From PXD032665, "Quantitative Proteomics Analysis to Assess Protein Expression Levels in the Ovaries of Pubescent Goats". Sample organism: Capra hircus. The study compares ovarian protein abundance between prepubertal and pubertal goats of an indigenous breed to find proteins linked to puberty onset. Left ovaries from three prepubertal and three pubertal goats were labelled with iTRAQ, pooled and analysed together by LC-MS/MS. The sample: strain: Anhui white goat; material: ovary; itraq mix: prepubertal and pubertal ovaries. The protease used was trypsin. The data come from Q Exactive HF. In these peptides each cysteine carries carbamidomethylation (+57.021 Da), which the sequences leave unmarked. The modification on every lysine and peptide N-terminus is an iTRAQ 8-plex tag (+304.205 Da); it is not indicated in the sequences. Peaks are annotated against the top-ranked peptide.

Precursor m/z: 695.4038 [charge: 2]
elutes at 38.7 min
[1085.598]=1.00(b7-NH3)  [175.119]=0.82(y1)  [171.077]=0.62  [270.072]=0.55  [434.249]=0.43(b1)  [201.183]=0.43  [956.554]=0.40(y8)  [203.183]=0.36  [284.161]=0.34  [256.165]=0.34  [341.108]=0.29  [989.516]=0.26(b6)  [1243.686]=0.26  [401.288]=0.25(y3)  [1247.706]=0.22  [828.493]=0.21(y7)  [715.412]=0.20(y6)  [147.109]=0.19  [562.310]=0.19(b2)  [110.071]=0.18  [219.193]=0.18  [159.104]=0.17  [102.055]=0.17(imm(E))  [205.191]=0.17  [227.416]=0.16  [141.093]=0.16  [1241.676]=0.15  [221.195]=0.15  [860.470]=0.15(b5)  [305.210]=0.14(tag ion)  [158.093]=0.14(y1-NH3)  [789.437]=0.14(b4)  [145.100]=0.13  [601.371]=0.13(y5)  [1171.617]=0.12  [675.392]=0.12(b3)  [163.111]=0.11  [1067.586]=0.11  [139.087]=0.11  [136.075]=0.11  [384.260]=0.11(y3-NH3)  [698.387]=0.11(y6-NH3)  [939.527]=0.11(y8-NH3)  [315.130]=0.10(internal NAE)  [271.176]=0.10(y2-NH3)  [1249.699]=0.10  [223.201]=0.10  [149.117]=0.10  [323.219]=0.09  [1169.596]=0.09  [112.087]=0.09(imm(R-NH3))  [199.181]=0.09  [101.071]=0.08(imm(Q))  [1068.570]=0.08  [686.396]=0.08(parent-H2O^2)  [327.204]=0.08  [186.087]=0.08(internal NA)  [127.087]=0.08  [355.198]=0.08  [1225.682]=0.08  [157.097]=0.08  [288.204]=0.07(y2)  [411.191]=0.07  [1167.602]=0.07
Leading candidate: EQLNAELLR, firm
Modifications: only the fixed ones
Precursor error: +0.0 ppm
Precursor neutral mass: 1388.793 Da